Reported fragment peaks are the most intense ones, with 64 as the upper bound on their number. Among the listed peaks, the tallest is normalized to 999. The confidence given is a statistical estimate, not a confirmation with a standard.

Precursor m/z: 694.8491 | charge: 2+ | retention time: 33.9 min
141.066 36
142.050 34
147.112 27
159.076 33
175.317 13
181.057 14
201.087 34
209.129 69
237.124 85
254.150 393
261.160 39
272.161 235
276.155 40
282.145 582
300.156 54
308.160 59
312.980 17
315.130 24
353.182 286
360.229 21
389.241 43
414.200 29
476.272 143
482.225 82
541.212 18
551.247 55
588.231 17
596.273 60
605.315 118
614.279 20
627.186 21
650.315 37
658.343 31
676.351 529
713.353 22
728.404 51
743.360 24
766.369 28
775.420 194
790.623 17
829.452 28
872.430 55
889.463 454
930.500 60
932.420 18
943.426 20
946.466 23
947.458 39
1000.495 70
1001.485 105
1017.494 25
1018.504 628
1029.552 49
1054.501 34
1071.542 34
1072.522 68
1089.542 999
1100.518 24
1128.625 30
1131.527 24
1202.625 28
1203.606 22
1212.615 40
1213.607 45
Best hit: [+57.0215]-ELAENVAESLEK
Match confidence: possible, 60%
Next best: E[+57.0215]LAENVAESLEK (unlikely, 15%)
Too few site-determining ions to place the modification firmly.
Measured neutral mass: 1387.684 Da
Fragment matches (best match): 147.11 is y1; 276.16 is y2; 389.24 is y3; 476.27 is y4; 605.32 is y5; 676.35 is y6; 775.42 is y7; 889.46 is y8; 1018.50 is y9; 1089.54 is y10; 1202.63 is y11; 300.16 is b2; 614.28 is b5; 713.35 is b6; 658.34 is y6-18; 872.43 is y8-17; 1000.50 is y9-18; 1001.49 is y9-17; 1071.54 is y10-18; 1072.52 is y10-17; 282.15 is b2-18; 353.18 is b3-18; 482.23 is b4-18; 596.27 is b5-18; 766.37 is b7-18; 159.08 is a1; 272.16 is a2; 201.09 is int(AE); 315.13 is int(AEN); 414.20 is int(AENV)

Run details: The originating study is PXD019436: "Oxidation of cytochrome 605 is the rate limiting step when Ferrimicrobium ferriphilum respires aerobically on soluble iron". organism=Ferrimicrobium acidiphilum DSM 19497. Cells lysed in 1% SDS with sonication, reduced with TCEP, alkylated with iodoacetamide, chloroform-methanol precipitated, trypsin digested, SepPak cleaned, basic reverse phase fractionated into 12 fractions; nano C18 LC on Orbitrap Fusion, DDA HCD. For digestion, trypsin was used. Mass spectrometer: Orbitrap Fusion. Fragmentation method: HCD.